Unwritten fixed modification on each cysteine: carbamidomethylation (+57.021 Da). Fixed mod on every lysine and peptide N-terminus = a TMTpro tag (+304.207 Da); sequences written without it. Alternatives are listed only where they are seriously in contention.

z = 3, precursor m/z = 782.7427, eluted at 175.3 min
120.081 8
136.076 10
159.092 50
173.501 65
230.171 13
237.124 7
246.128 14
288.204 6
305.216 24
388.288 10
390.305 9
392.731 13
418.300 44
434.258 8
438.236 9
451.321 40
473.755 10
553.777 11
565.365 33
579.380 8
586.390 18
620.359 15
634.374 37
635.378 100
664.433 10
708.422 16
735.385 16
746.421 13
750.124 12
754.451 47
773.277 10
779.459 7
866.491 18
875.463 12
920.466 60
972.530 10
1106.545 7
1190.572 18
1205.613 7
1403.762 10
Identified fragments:
451.321 → y1 +K
579.380 → y2 +Q
708.422 → y3 +E
972.530 → y5 +TY
418.300 → b1 +L
586.390 → b3 +PA
746.421 → b4 +C
875.463 → b5 +E
1190.572 → b8 +AED
390.305 → a1
136.076 → imm. Y
305.216 → intact tag
Candidate: LPACEAEDLATYEQK - 99%
Modified residues: only the fixed ones; Chemical formula: C90[13C]14H166N20[15N]4O34S; Calculated mass: 2345.2070 Da; Precursor error: -0.3 ppm; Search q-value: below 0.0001; Protein match: Small ribosomal subunit protein mS27 (Mrps27, Q8BK72); Location: 365-379; Taxon: Mus musculus; Order taken from the database: P2-A3, A6-D8, L9-A10, T11-Y12

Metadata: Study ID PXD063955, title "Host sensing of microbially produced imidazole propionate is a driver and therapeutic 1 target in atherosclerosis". The sample comes from Mus musculus. enzyme=trypsin. Spectra from Orbitrap Fusion, fragmentation method HCD.